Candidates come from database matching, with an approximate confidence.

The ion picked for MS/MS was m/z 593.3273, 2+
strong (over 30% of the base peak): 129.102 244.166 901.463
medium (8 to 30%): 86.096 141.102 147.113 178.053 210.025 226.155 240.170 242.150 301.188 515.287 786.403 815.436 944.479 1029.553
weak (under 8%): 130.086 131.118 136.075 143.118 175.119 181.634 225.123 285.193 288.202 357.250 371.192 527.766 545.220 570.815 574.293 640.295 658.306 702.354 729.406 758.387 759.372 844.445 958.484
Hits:
1. [Carbamidomethyl]-VKGDVDASLPK (0.90)
Modified residues: carbamidomethylation on the N-terminus; Formula: C51H88N14O18; Error: -0.0 ppm; Explained intensity: 59%; Bond coverage: 7 of 10; Precursor neutral mass: 1184.640 Da
Explained peaks: 86.10: imm(L/I), 129.10: a1, 130.09: y1-17, 147.11: y1, 226.16: y2-18, 244.17: y2, 285.19: b2, 357.25: y3, 515.29: y10^2+, 729.41: y7, 844.45: y8, 901.46: y9, 1029.55: y10

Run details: Sample origin: Mus musculus. Digestion: trypsin. Spectra were acquired by HCD fragmentation; the instrument was Orbitrap Eclipse.